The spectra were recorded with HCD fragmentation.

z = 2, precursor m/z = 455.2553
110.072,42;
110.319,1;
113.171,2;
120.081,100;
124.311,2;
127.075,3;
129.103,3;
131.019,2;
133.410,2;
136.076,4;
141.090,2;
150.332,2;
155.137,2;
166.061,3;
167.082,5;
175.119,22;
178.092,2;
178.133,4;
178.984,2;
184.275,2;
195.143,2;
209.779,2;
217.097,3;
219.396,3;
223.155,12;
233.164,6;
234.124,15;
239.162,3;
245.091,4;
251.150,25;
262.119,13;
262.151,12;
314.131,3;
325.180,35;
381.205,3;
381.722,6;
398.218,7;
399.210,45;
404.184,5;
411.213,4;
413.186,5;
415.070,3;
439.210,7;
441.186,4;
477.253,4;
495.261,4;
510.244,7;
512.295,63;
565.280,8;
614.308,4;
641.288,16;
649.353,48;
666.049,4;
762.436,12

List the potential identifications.
FLHLHSR (almost certain, 99%)

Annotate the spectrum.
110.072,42 imm H;
110.319,1 ?;
113.171,2 ?;
120.081,100 imm F;
124.311,2 ?;
127.075,3 ?;
129.103,3 ?;
131.019,2 ?;
133.410,2 ?;
136.076,4 ?;
141.090,2 ?;
150.332,2 ?;
155.137,2 ?;
166.061,3 ?;
167.082,5 ?;
175.119,22 y1;
178.092,2 ?;
178.133,4 ?;
178.984,2 ?;
184.275,2 ?;
195.143,2 ?;
209.779,2 ?;
217.097,3 ?;
219.396,3 ?;
223.155,12 internal LH-CO;
233.164,6 a2;
234.124,15 ?;
239.162,3 ?;
245.091,4 ?;
251.150,25 internal LH;
262.119,13 ?;
262.151,12 y2;
314.131,3 ?;
325.180,35 y5 2+;
381.205,3 ?;
381.722,6 y6 2+;
398.218,7 b3;
399.210,45 y3;
404.184,5 ?;
411.213,4 ?;
413.186,5 ?;
415.070,3 ?;
439.210,7 ?;
441.186,4 ?;
477.253,4 ?;
495.261,4 ?;
510.244,7 ?;
512.295,63 y4;
565.280,8 ?;
614.308,4 ?;
641.288,16 ?;
649.353,48 y5;
666.049,4 ?;
762.436,12 y6

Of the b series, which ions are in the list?
b3.

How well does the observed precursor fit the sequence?
With a calculated m/z of 455.2563, the error comes to -2.2 ppm.

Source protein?
Alpha-2,8-sialyltransferase 8E (ST8SIA5, O15466), residues 357 to 363.